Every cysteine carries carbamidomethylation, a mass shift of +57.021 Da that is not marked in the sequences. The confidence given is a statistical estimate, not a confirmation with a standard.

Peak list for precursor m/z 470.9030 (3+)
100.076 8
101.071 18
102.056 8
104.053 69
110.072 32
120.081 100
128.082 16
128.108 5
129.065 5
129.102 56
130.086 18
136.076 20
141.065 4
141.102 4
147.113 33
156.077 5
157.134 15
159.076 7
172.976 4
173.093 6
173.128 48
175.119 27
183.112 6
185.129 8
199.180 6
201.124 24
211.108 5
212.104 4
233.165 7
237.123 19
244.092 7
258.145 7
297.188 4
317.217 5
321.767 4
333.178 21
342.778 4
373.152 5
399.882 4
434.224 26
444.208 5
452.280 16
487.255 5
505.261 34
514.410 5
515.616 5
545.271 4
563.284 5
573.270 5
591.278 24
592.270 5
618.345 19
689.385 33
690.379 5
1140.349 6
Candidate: TVENFMALATGEK (99%)
Precursor mass error: +0.8 ppm; Backbone bonds with an ion: 9 of 12; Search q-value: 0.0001; Neutral mass: 1409.687 Da
Peak labels: E immonium (102.056), M immonium (104.053), F immonium (120.081), y1-H2O (129.102), y1-NH3 (130.086), int(TG-H2O) (141.065), y1 (147.113), int(AL-CO) (157.134), int(TG) (159.076), int(AT) (173.093), a2 (173.128), b2-H2O (183.112), int(AL) (185.129), b2 (201.124), int(EN) (244.092), y2-H2O (258.145), y3 (333.178), y4 (434.224), b4 (444.208), y5-H2O (487.255), y5 (505.261), a5 (563.284), b5-H2O (573.270), b5 (591.278), y6 (618.345), y7 (689.385)

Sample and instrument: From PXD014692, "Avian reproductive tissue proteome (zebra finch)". The sample originates from Taeniopygia guttata. Gonads dounced in RIPA buffer, 150 µg protein run on NuPAGE gel, 4 molecular-weight fractions per sample, in-gel trypsin digestion, StageTip desalting; EASY-nLC 1200 C18 215-min gradient, Q Exactive HF Top20 DDA, MaxQuant LFQ. The sample: run type: fraction series; extract: RIPA buffer protein extract, SDS-PAGE in-gel tryptic digest. The proteins were cleaved with trypsin. Ion dissociation was performed by HCD.